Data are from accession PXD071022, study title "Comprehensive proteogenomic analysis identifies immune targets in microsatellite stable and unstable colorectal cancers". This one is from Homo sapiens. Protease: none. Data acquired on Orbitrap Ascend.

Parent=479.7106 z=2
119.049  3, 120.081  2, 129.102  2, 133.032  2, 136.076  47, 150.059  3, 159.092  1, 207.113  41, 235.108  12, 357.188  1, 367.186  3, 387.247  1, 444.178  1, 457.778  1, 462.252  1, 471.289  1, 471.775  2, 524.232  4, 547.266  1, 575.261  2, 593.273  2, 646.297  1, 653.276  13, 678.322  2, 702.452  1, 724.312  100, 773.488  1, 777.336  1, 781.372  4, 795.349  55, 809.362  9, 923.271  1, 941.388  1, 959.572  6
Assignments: 150.059 (y1 +M), 524.232 (y4 +RSM), 653.276 (y5 +E), 724.312 (y6 +A), 795.349 (y7 +A), 235.108 (b2 +YA), 678.322 (b6), 809.362 (b7 +M), 777.336 (y7-H2O), 207.113 (a2), 781.372 (a7), 357.188 (internal-AER), 136.076 (imm(Y))
Sequence: YAAERSMM (prob. 0.99)
Modifications: none | Formula: C39H63N11O13S2 | Theoretical neutral mass: 957.4048 Da | Intensity explained: 89% | Cleavages seen: 6 of 7 | Protein: Protein SON (SON, P18583) | Protein positions: 1003-1010 | Stretches of unproven order: R5-S6